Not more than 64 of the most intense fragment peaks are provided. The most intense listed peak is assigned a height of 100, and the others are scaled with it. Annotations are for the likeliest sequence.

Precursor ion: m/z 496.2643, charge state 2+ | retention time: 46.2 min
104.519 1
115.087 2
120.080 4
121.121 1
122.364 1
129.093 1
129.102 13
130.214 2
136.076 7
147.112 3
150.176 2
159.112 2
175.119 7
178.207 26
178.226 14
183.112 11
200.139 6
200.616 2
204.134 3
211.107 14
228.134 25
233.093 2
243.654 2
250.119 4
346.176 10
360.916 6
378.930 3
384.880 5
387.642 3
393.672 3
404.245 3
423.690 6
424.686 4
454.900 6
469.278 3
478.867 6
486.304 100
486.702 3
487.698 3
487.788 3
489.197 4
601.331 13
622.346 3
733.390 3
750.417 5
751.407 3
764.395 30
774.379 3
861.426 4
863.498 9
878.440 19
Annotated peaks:
- 175.119: y1
- 486.304: y4
- 243.654: y4^2+
- 601.331: y5
- 764.395: y6
- 878.440: y7
- 228.134: b2
- 469.278: y4-NH3
- 211.107: b2-NH3
- 489.197: b4-NH3
- 200.139: a2
- 136.076: imm Y
Candidate peptides:
#1 LNYDPTIR - confident, 99%
Molecular formula: C44H70N12O14
Monoisotopic mass: 990.5134 Da
Cleavages seen: 5 of 7
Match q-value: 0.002
Measured neutral mass: 990.514 Da

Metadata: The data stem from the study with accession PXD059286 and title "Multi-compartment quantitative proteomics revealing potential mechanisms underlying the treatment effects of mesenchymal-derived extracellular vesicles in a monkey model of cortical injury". Material from Macaca mulatta was analysed. Recorded for this sample: material: depleted plasma; health: cortical injury of primary motor cortex; time: 14 days after injury (before second infusion). Protease for the digest: trypsin. Recorded with HCD fragmentation (instrument: Orbitrap Fusion Lumos).